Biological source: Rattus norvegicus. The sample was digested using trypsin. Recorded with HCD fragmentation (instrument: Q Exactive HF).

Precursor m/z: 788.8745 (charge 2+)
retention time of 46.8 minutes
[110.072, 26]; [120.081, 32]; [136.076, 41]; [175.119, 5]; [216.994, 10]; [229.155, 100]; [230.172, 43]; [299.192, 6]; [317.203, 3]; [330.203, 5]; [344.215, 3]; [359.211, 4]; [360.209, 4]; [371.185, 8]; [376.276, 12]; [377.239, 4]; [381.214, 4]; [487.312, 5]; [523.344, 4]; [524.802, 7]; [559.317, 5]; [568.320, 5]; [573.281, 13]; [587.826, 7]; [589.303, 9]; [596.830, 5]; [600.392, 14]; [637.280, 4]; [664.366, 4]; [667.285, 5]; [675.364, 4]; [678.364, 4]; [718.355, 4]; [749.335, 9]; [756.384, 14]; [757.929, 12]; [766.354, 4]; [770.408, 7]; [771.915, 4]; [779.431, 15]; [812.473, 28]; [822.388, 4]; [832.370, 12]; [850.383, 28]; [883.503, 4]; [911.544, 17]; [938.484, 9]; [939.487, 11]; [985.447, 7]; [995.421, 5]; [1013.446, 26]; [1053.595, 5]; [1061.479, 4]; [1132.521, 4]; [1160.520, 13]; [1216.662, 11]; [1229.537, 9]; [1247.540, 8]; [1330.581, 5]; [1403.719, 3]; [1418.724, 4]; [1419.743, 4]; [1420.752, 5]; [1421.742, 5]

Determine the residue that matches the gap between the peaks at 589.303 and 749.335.
The step is 160.032; cysteine (C) with carbamidomethylation has residue mass 160.031 and matches it.

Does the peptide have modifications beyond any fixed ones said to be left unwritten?
Yes. To be listed: a TMT 6/10/11-plex tag on the N-terminus and carbamidomethylation on C4.

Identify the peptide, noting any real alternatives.
(tmt)-ETEC(cam)TYFSTPL
Reliability: 99%

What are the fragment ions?
* 120.08 = imm(F)
* 136.08 = imm(Y)
* 229.16 = y(2)
* 230.17 = whole tag
* 330.20 = y(3)
* 359.21 = b(1)
* 589.30 = b(3)
* 749.34 = b(4)
* 822.39 = a(5)
* 832.37 = b(5)-H2O
* 850.38 = b(5)
* 985.45 = a(6)
* 1013.45 = b(6)
* 1132.52 = a(7)
* 1160.52 = b(7)
* 1229.54 = b(8)-H2O
* 1247.54 = b(8)
* 1330.58 = b(9)-H2O